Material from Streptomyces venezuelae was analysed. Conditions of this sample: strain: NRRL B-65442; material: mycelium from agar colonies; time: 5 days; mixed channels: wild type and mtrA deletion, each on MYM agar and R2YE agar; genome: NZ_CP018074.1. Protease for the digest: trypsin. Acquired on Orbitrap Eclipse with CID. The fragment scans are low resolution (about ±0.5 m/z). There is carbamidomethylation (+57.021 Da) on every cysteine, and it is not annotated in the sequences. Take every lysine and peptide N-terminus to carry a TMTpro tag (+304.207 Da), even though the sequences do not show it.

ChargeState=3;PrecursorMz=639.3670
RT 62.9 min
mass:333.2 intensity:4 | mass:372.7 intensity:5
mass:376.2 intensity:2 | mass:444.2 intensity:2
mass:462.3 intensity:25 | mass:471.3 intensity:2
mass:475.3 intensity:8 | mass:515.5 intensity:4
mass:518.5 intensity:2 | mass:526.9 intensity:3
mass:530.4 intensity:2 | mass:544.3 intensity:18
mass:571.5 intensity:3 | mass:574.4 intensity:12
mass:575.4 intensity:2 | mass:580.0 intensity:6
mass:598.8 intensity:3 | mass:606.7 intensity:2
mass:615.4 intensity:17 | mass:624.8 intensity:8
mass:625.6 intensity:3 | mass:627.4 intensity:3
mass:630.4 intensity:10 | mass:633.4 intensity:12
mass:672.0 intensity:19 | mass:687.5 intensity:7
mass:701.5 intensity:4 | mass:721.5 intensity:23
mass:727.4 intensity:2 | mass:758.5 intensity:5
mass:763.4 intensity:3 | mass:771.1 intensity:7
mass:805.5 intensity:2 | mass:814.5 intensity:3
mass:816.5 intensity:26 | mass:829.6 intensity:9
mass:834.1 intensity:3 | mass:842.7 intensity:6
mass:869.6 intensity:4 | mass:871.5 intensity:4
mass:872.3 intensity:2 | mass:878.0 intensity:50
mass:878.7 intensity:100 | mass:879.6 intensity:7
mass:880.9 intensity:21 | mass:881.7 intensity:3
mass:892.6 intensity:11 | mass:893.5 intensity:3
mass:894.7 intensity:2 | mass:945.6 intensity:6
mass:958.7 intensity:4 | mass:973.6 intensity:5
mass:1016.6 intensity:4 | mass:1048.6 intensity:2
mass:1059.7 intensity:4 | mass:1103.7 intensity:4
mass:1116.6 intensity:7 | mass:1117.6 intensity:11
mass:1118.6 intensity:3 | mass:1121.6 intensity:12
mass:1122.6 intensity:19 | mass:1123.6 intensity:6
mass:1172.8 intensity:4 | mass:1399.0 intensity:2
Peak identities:
- b4 2+, 372.7
- y4, 376.2
- y5, 475.3
- b2, 518.5
- y11 2+, 530.4
- b7 2+, 544.3
- y6, 574.4
- y6 iso1, 575.4
- b8 2+, 580.0
- b3 or b9 2+, 615.4
- precursor-H2O 3+, 633.4
- b10 2+, 672.0
- y7, 687.5
- b11 2+, 721.5
- b4-NH3, 727.4
- y8, 758.5
- b12 2+, 771.1
- b13 2+, 814.5
- y9, 829.6
- b15 2+, 871.5
- y12, 1172.8
Putative peptide: GRPELTEAAIVVSGGR
Confidence: high
PTMs: only the fixed ones
Molecular formula: C76[13C]7H143N23[15N]2O26
Explained intensity: 30%
Order taken from the database: G1-R2, P3-E4, T6-E7